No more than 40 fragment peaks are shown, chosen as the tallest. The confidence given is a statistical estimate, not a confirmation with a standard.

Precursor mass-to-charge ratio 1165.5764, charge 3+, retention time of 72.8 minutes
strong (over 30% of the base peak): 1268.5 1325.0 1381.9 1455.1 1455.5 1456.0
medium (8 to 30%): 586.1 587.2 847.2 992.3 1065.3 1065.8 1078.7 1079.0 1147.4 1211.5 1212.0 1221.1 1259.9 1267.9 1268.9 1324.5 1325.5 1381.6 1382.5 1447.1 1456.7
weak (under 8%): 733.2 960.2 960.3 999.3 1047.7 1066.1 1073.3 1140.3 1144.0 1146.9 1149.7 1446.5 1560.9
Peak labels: 586.1 (y5) | 587.2 (y5 isotope) | 733.2 (y6) | 847.2 (y7) | 960.2 (y8) | 992.3 (b12^2+) | 1065.8 (b13^2+) | 1073.3 (y9) | 1147.4 (b14^2+) | 1212.0 (b15^2+) | 1268.5 (b16^2+) | 1325.0 (b17^2+) | 1381.9 (b18^2+) | 1455.5 (b19^2+)
Best hit: [+304.2071]-ADNNFNK[+304.2071]EQQNAFYEILNM[+15.9949]PNLNE
Certainty: 0.90
PTMs: a TMTpro tag on the N-terminus, a TMTpro tag on K7 and oxidation on M19
Precursor mass error: +0.1 ppm
Matched intensity: 46%
Bonds covered: 8 of 23
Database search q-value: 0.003
Organism: Staphylococcus aureus
Termini: one end was not made by the enzyme
Residues whose order the peaks leave open: A1-A12, P20-E24

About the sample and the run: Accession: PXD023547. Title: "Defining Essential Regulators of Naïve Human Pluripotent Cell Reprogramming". This sample is of Homo sapiens origin. Recorded for this sample: material: pluripotent stem cell chromatin; extract: anti-PCGF3+5 chromatin immunoprecipitation (RIME). Proteins were cut into peptides with trypsin. For these measurements the instrument was Orbitrap Fusion Lumos and fragmentation was done by CID. Low-resolution MS/MS; allow 0.5 m/z on fragment masses.